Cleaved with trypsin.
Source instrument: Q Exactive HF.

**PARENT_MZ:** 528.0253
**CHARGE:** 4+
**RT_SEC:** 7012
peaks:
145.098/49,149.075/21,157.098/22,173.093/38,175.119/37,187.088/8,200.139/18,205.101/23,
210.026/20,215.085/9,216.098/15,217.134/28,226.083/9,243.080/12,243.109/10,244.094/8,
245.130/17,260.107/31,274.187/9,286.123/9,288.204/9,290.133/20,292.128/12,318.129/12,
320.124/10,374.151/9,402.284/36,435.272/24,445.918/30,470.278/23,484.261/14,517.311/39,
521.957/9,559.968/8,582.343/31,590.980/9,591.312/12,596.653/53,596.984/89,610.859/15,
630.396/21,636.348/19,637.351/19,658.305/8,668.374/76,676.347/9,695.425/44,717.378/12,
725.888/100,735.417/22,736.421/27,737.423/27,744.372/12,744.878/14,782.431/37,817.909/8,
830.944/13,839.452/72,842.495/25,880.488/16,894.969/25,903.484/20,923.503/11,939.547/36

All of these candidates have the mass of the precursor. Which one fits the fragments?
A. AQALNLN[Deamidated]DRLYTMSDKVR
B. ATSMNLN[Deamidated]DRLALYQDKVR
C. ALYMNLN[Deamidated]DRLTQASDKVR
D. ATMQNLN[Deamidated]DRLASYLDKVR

D, namely ATMQNLN[Deamidated]DRLASYLDKVR. How many b and y ions match? 4 for A, 5 for B, 4 for C and 17 for D.

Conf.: firm
Labelled peaks: 175.119 = y1 | 274.187 = y2 | 402.284 = y3 | 517.311 = y4 | 630.396 = y5 | 880.488 = y7 | 610.859 = y10²⁺ | 668.374 = y11²⁺ | 445.918 = y11³⁺ | 725.888 = y12²⁺ | 484.261 = y12³⁺ | 782.431 = y13²⁺ | 521.957 = y13³⁺ | 839.452 = y14²⁺ | 559.968 = y14³⁺ | 903.484 = y15²⁺ | 173.093 = b2 | 717.378 = y12-NH3²⁺ | 830.944 = y14-NH3²⁺ | 894.969 = y15-NH3²⁺ | 286.123 = b3-H2O | 145.098 = a2 | 243.109 = int. QN | 260.107 = int. MQ | 374.151 = int. MQN